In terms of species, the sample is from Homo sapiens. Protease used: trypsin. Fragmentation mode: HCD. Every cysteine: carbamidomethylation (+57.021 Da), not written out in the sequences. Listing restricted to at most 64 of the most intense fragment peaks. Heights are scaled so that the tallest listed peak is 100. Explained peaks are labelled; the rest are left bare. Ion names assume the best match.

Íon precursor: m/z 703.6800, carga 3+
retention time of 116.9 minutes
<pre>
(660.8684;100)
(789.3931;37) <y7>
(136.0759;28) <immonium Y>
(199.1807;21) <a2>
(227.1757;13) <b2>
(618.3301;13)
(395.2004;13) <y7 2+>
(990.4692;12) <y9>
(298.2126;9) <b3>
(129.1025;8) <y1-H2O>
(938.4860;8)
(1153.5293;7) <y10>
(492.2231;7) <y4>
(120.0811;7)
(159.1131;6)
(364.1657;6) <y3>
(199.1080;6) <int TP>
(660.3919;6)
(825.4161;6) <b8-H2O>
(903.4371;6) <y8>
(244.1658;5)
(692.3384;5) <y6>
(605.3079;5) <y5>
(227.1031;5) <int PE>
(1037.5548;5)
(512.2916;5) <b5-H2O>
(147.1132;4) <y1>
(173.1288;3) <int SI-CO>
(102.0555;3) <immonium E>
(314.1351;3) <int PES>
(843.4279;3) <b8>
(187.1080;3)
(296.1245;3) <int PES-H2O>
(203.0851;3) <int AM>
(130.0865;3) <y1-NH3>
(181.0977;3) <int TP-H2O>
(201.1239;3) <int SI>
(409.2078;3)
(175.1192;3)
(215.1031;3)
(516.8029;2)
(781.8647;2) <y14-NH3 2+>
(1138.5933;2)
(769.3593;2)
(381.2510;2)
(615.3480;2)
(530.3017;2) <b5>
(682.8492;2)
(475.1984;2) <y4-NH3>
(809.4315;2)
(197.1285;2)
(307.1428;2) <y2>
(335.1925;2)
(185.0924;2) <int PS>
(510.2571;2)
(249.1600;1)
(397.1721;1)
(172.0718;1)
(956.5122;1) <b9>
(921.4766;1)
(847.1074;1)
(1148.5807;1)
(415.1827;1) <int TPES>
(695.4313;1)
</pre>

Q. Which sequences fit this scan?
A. ILAMTPESIYSNPSIQGCK (confidence 99%)

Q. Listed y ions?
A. y1, y2, y3, y4, y5, y6, y7, y8, y9 and y10.

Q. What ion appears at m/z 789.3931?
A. m/z 789.3931, ion y7, the last 7 residues (PSIQGCK), charge 1+.